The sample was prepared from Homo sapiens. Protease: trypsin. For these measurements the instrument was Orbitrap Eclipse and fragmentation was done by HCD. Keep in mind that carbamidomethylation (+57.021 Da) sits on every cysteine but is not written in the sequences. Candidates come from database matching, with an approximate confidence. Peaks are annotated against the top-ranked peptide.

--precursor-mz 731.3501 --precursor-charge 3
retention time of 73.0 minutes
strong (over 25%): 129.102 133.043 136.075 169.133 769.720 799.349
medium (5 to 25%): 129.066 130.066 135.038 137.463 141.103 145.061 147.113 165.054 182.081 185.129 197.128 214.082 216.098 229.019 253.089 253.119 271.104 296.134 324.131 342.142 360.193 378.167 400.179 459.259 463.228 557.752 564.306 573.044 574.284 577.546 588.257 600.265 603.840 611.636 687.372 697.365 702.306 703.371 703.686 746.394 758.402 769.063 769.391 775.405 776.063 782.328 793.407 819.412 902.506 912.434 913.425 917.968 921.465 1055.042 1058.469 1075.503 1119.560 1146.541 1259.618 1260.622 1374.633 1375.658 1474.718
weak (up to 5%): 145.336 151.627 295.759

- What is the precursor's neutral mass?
  By the relation M = (m/z − 1.00728) × 3, M is 2191.028 Da.

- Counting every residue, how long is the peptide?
  A total of 21 residues.

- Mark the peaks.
  129.102 is y1-H2O, 133.043 is immonium C(cam), 136.075 is immonium Y, 145.061 is b2, 147.113 is y1, 214.082 is b3-H2O, 216.098 is int. SGA, 271.104 is b4-H2O, 342.142 is b5-H2O, 360.193 is int. PVY, 378.167 is int. YVD, 400.179 is y7^2, 459.259 is int. PVYV, 574.284 is int. PVYVD, 588.257 is y5, 687.372 is int. PVYVDL, 702.306 is y6, 782.328 is y7-NH3, 799.349 is y7, 912.434 is y8, 1058.469 is y9-NH3, 1075.503 is y9, 1146.541 is y10, 1259.618 is y11, 1260.622 is y11 iso1, 1374.633 is y12

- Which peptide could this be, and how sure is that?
  - GSSGAPVYVDLAYIPNHCSGK: 99%

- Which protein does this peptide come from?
  Microtubule-associated protein 1A (MAP1A, P78559), residues 2685 to 2705.

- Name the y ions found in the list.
  y1, y5, y6, y7, y8, y9, y10, y11 and y12.

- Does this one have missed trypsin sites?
  No missed cleavages.

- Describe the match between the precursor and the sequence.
  By calculation the m/z is 731.3529, which means an error of -3.8 ppm.